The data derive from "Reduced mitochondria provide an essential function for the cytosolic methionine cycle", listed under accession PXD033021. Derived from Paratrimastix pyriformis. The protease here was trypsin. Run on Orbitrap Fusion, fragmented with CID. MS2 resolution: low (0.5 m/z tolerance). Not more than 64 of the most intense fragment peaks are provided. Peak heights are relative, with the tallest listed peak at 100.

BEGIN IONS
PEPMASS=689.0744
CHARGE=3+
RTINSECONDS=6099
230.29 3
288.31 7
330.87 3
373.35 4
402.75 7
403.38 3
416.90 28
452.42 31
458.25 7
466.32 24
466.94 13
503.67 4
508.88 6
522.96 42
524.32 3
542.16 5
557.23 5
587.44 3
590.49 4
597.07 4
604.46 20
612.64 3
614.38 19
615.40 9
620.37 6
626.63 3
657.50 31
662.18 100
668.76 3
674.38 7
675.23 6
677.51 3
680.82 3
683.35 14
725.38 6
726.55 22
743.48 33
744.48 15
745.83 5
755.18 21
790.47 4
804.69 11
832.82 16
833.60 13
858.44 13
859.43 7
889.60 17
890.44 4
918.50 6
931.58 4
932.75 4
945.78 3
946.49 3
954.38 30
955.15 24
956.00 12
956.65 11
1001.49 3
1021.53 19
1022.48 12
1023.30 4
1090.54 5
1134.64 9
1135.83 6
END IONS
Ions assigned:
y2 +LR 288.31
y4 +GL 458.25
y6 +GV 614.38
y7 +E 743.48
y8 +D 858.44
y9 +Y 1021.53
y10 +I 1134.64
b1 +[TMT6plex]-K[TMT6plex] 587.44
b3^2 +TG 373.35
b4^2 +S 416.90
b5 +V 931.58
b5^2 466.32
b6^2 +I 522.96
b7^2 +Y 604.46
b8^2 +D 662.18
b9^2 +E 726.55
b10^2 +G 755.18
b11^2 +V 804.69
b12^2 +G 832.82
b13^2 +L 889.60
prec-18^3 683.35
y6 13C 615.40
y7 13C 744.48
y8 13C 859.43
y9 13C 1022.48
y10 13C 1135.83
Putative peptide: [TMT6plex]-K[TMT6plex]TGSVIYDEGVGLLR (high)
Theoretical neutral mass: 2064.1985 Da
Precursor error: +1.4 ppm
Matched intensity: 62%
Cleavages seen: 12 of 14
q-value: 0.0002
Order not shown by the fragments: T2-G3, L14-R15